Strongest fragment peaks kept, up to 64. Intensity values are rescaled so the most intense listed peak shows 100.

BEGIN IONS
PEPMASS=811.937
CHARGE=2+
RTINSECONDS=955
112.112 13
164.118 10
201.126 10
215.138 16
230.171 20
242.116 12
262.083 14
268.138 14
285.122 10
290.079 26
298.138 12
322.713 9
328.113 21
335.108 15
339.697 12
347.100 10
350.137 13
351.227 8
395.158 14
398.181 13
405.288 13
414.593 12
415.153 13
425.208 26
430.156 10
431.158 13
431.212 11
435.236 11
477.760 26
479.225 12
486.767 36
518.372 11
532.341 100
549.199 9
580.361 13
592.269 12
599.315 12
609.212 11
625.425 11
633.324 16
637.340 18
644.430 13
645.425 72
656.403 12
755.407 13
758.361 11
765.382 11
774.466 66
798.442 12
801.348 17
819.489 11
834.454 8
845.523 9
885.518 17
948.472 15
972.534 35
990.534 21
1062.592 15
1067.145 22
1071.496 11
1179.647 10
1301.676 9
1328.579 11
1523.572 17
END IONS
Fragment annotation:
- 633.32: y5
- 532.34: b2
- 645.43: b3
- 774.47: b4
- 990.53: b6
- 972.53: b6-H2O
Suggested sequence: (+304.21)-NILEESLC(+57.02)ELV
ID confidence: 30%
Alternatives: something else (70%)
Measured neutral mass: 1621.859 Da

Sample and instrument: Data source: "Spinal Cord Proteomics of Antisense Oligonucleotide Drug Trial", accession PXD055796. The sample analysed here came from Homo sapiens. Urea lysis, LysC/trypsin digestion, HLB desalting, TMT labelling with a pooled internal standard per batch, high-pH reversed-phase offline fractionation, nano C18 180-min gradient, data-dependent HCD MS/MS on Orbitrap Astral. Sample details: run type: fraction series; material: spinal cord tissue; extract: high-pH reversed-phase peptide fraction; fraction: 62. Digestion: trypsin. Instrument = Orbitrap Astral; fragmentation = HCD.